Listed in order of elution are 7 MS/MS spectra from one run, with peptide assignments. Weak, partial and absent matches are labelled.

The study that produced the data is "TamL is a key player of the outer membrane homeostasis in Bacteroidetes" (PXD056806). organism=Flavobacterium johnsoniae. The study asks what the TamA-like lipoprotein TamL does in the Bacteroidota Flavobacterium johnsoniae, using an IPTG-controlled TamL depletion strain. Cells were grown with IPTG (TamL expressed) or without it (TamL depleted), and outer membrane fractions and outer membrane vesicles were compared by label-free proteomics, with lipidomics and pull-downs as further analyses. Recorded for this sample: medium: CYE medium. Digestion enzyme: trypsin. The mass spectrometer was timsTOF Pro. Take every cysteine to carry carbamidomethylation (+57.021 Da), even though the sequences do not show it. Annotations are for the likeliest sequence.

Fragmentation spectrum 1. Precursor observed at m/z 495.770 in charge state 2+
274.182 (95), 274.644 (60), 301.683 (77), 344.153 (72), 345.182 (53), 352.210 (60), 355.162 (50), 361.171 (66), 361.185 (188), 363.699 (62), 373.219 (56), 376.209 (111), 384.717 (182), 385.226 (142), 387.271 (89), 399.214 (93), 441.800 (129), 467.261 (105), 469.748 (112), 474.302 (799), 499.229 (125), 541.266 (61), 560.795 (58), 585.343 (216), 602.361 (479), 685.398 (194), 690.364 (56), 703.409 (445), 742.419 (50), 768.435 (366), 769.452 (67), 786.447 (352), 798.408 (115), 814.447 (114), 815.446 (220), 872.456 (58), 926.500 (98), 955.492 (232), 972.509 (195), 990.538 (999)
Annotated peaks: no ion series assigned
Peptide: no peptide assigned
Measured neutral mass: 989.525 Da

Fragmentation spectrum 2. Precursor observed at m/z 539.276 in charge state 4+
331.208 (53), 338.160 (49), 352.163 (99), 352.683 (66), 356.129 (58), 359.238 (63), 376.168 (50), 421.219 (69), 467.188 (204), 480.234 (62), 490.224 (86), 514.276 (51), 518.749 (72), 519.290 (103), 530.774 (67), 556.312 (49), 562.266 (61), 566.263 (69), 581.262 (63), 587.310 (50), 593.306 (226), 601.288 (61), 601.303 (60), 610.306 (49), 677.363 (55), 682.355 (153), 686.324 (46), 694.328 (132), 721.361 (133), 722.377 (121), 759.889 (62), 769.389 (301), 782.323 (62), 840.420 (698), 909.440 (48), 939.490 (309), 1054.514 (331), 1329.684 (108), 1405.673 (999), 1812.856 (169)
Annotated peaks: b10-H2O++ = 518.749 | y13++ = 769.389 | b10+ = 1054.514
Peptide: TASKLDDSHVEFALYKNSK picked at isotope +1
Confidence: 25%
Competing matches: something unlisted 75%
Measured neutral mass: 2153.075 Da (M+1 peak)

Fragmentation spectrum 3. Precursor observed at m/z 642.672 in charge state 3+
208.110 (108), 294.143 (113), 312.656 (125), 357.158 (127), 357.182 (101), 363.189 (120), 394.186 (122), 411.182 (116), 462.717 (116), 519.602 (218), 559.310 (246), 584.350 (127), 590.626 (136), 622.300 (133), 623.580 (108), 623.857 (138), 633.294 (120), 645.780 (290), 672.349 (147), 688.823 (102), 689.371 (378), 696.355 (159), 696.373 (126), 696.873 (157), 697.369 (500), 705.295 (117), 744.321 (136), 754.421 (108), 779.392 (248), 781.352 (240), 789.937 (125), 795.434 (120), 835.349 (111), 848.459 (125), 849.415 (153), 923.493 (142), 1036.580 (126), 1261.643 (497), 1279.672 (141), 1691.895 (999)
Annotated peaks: y3+ = 363.189 | y5+ = 559.310 | y6+ = 696.373 | y12++ = 696.873 | y7+ = 795.434 | y8+ = 923.493 | y9+ = 1036.580 | y11-H2O+ = 1261.643 | y11+ = 1279.672 | y15+ = 1691.895
Peptide: SFN[Deamidated]AILQDIQVHPVTDK
Confidence: 70%
Competing matches: SFNAILQDIQVHPVTDK picked at isotope +1 15%; SFNAILQ[Deamidated]DIQVHPVTDK 5%
Protein: Large ribosomal subunit protein bL25 (rplY, A5FKV4)
Measured neutral mass: 1924.994 Da

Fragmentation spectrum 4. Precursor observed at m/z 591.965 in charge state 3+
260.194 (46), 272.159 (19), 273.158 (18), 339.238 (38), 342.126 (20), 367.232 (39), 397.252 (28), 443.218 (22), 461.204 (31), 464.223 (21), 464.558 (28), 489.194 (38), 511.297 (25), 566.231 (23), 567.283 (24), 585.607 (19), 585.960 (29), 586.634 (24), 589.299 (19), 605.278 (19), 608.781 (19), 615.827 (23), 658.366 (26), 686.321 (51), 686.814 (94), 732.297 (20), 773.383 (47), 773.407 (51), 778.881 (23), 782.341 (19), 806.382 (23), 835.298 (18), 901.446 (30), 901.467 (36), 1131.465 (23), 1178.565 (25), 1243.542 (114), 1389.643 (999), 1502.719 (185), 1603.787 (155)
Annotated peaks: y2+ = 260.194 | b3+ = 272.159 | b4-H2O+ = 367.232 | y3+ = 397.252 | int PDFE = 489.194 | y4+ = 511.297 | parent-H2O+++ = 585.960 | y5+ = 658.366 | y11-H2O++ = 686.321 | y11-NH3++ = 686.814 | y6+ = 773.383 | y7+ = 901.446 | y11+ = 1389.643 | y12+ = 1502.719 | y13+ = 1603.787
Peptide: GITLPDFEQDFNHIK
Confidence: 99%
Competing matches: none in contention
Theoretical neutral mass: 1772.8733 Da
Protein: Susd and RagB outer membrane lipoprotein (SAMN05444388_10227, A0A1M5IBB6)
Measured neutral mass: 1772.873 Da
Cleavage: one end was not made by the enzyme
Order not shown by the fragments: G1-I2, P5-E8, I14-K15

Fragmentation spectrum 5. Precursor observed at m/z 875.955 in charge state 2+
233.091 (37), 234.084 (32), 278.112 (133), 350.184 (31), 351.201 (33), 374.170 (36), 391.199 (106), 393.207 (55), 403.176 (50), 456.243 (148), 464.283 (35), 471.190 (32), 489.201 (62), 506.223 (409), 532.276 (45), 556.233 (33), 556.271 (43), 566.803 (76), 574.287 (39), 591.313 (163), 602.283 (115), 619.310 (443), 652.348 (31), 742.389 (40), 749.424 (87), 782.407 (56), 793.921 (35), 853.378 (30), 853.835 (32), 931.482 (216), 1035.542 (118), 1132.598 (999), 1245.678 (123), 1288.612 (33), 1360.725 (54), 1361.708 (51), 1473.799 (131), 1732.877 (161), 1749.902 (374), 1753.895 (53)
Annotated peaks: b2+ = 278.112 | y3+ = 351.201 | b3-NH3+ = 374.170 | b3+ = 391.199 | int NLDL = 456.243 | y4+ = 464.283 | b4-NH3+ = 489.201 | b4+ = 506.223 | int PNTAGD = 556.233 | y11++ = 566.803 | a5+ = 591.313 | b5-NH3+ = 602.283 | b5+ = 619.310 | y7+ = 749.424 | y10+ = 1035.542 | y11+ = 1132.598 | y12+ = 1245.678 | y13+ = 1360.725 | y14+ = 1473.799
Peptide: YNLDLPNTAGDILFGK
Confidence: 99%
Competing matches: none in contention
Theoretical neutral mass: 1749.8938 Da
Protein: Transporter (SAMN05444388_102590, A0A1M5JLB0)
Measured neutral mass: 1749.895 Da
Cleavage: one end was not made by the enzyme
Order not shown by the fragments: Y1-N2, N7-A9, G10-I12, F14-K16

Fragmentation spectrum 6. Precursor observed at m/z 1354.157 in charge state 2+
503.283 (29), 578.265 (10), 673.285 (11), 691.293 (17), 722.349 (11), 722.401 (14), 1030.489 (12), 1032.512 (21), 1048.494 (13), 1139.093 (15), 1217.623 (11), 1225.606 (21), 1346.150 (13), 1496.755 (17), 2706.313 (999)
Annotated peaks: y5+ = 503.283 | b6-H2O+ = 673.285 | b6+ = 691.293 | b9-H2O+ = 1030.489 | b9+ = 1048.494 | parent+ = 2706.313
Peptide: EQYGVNPLFYGPQYTEVFAGLDAK picked at isotope +1
Confidence: 50%
Competing matches: EQYGVNPLFYGPQ[Deamidated]YTEVFAGLDAK 10%; something unlisted 40%
Measured neutral mass: 2706.299 Da (M+1 peak)

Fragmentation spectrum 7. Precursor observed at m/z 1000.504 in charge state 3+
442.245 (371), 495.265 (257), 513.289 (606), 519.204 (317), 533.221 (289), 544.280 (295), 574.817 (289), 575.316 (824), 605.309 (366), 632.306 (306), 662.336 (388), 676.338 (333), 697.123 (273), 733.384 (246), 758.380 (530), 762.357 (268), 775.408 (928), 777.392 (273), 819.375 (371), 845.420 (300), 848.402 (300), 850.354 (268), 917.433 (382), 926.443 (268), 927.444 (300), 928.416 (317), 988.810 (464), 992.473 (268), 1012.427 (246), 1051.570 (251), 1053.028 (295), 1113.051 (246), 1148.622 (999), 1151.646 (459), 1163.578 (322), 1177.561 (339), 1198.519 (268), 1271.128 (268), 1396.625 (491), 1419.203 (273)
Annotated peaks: b6-NH3+ = 495.265 | int MWNS = 519.204 | int TMWN = 533.221 | y10++ = 574.817 | y10++ isotope = 575.316 | y5+ = 605.309 | y6+ = 662.336 | b8-H2O+ = 758.380 | y7+ = 775.408 | y9+ = 1051.570 | y18-NH3++ = 1053.028 | y10+ = 1148.622 | y22-NH3++ = 1271.128
Peptide: AAVQAAYTTMWNSQIDVPLYIGSEEIK picked at isotope +1
Confidence: 55%
Competing matches: something unlisted 45%
Measured neutral mass: 2998.490 Da (M+1 peak)